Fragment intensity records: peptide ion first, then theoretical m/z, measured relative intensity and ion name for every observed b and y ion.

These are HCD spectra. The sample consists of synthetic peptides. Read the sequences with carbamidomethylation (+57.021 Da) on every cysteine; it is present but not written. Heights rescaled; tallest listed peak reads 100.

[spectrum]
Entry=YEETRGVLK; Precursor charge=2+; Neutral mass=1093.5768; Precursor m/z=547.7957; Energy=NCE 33
ProductMz;Relative;Ion
948.4785;77;b8
931.5208;63;y8
835.3945;76;b7
802.4781;100;y7
736.3260;14;b6
679.3046;6;b5
673.4355;32;y6
572.3879;5;y5
466.2640;21;y8^2
422.1558;4;b3
418.2009;5;b7^2
416.2867;5;y4
401.7427;12;y7^2
368.6667;3;b6^2
359.2653;1;y3
337.2214;4;y6^2
293.1132;38;b2
260.1969;30;y2
147.1128;64;y1

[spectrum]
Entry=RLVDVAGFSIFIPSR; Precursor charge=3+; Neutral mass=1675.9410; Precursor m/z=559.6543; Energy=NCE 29
ProductMz;Relative;Ion
1205.6677;3;b11
1058.5994;10;b10
1023.5622;3;y9
945.5153;25;b9
858.4832;17;b8
819.4723;26;y7
732.4403;16;y6
711.4148;45;b7
708.4059;2;b13^2
654.3933;19;b6
619.3562;100;y5
583.3562;16;b5
484.2878;11;b4
472.2878;28;y4
359.2037;45;y3
327.7003;4;b6^2
175.1190;9;y1

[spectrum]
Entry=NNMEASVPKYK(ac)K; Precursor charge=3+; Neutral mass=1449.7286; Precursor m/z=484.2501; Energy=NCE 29
ProductMz;Relative;Ion
1091.6095;2;y9
962.5670;13;y8
891.5298;10;y7
804.4978;8;y6
705.4294;100;y5
668.8501;26;y11^2
611.8287;17;y10^2
546.3084;38;y9^2
481.7871;43;y8^2
480.2816;17;y3
446.2686;14;y7^2
402.7525;8;y6^2
360.1336;2;b3
353.2183;43;y5^2
317.2183;15;y2
229.0931;19;b2
159.1128;3;y2^2
147.1128;18;y1

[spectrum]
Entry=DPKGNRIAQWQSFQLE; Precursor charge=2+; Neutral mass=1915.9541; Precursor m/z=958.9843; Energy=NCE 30
ProductMz;Relative;Ion
1576.7866;12;y13
1528.7655;9;b13
1381.6971;8;b12
1294.6650;23;b11
1166.6066;21;b10
980.5272;29;b9
937.4414;10;y7
901.4708;100;y15^2
885.4577;21;b15^2
852.9445;9;y14^2
852.4686;17;b8
828.9157;61;b14^2
781.4315;17;b7
764.8864;23;b13^2
691.3522;21;b12^2
668.3475;12;b6
647.8362;19;b11^2
623.3035;6;y5
583.8069;6;b10^2
536.2715;9;y4
398.2034;3;b4
389.2031;27;y3
341.1819;9;b3
261.1445;27;y2
213.0870;13;b2
148.0604;34;y1

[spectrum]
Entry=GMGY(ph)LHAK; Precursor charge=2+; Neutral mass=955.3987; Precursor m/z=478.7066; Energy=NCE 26
ProductMz;Relative;Ion
810.3004;2;b7
768.3440;100;y6
739.2633;2;b6
711.3226;6;y5
489.1204;3;b4
468.2929;6;y4
450.1959;17;y7^2
384.6757;18;y6^2
355.2088;5;y3
246.0907;3;b3
218.1499;4;y2
189.0692;14;b2
147.1128;4;y1

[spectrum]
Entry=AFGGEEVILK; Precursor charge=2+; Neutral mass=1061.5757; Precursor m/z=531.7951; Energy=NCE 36
ProductMz;Relative;Ion
991.5459;3;y9
844.4775;100;y8
787.4560;19;y7
730.4345;5;y6
601.3920;10;y5
472.3493;13;y4
373.2809;25;y3
276.1343;3;b3
260.1969;25;y2
219.1128;22;b2
147.1128;17;y1

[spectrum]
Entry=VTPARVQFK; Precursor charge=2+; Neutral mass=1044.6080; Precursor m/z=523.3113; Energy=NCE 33
ProductMz;Relative;Ion
946.5469;5;y8
899.5098;3;b8
845.4992;80;y7
752.4413;3;b7
748.4464;4;y6
677.4093;2;y5
473.7771;22;y8^2
423.2532;100;y7^2
294.1812;6;y2
201.1234;19;b2
147.1128;9;y1

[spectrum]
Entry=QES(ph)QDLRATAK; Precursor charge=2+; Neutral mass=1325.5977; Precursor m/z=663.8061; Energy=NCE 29
ProductMz;Relative;Ion
1180.4994;8;b10
1069.5038;16;y9
902.5054;35;y8
774.4468;35;y7
659.4199;100;y6
590.7534;34;b10^2
546.3358;29;y5
535.2555;20;y9^2
451.7563;22;y8^2
425.1068;7;b3
390.2347;37;y4
319.1976;20;y3
258.1085;17;b2
218.1499;49;y2
147.1128;65;y1

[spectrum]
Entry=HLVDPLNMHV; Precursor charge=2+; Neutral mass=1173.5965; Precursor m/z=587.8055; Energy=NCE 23
ProductMz;Relative;Ion
1037.5448;27;y9
924.4608;100;y8
920.4658;36;b8
825.3923;30;y7
789.4254;8;b7
710.3654;78;y6
675.3824;4;b6
529.2660;63;b9^2
519.2761;2;y9^2
500.2286;4;y4
465.2456;53;b4
395.2163;3;b7^2
386.1856;6;y3
350.2187;22;b3
255.1452;25;y2
251.1503;98;b2
118.0863;1;y1

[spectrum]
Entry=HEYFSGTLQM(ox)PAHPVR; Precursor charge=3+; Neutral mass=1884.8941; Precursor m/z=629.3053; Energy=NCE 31
ProductMz;Relative;Ion
1063.4844;15;b9
951.4829;11;y8
935.4258;13;b8
823.4243;20;y7
822.3417;33;b7
810.4036;4;y14^2
721.2940;5;b6
676.3889;100;y6
655.3377;11;y12^2
605.7635;4;b10^2
577.2405;5;b4
508.2990;18;y4
371.2401;38;y3
338.6981;16;y6^2
267.1088;40;b2
254.6532;5;y4^2
175.1190;13;y1